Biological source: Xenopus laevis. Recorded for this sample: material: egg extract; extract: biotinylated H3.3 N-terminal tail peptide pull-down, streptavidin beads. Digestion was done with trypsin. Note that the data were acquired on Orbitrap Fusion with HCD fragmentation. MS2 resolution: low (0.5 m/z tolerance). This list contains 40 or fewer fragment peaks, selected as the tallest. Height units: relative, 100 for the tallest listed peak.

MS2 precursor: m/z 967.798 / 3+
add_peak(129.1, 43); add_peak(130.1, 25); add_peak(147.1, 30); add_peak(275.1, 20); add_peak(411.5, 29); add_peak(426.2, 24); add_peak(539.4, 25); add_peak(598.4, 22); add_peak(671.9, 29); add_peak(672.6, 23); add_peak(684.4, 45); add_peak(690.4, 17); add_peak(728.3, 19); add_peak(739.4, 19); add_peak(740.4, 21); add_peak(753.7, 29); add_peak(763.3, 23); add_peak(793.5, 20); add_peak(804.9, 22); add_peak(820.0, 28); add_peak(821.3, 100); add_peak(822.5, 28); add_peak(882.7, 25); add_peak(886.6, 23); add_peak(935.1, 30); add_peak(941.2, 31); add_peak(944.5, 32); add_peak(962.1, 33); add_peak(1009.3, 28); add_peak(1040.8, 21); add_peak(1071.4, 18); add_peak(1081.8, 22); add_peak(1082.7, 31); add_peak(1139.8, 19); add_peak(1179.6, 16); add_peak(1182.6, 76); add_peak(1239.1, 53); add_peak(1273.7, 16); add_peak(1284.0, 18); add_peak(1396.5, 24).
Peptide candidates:
1. RSGAQAIHPGYGFLSENTEFAELC[Trioxidation]KK [fairly confident]
Mods: trioxidation on C24
Formula: C126H193N35O42S
Calculated mass: 2900.3763 Da
Backbone bonds with an ion: 13 of 25
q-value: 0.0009
Measured neutral mass: 2900.372 Da
Labelled peaks:
147.1	y1
275.1	y2
426.2	y3
539.4	y4
739.4	y6
886.6	y7
882.7	y15++
1040.8	y18++
740.4	y19+++
684.4	b7
821.3	b8
411.5	b8++
598.4	b12++
671.9	b13++
728.3	b14++
944.5	b18++
1081.8	b20++
1182.6	b22++
935.1	b18-H2O++
129.1	a1
793.5	a8
763.3	b15-H2O++ or b15-NH3++
962.1	precursor-H2O+++
822.5	b8 isotope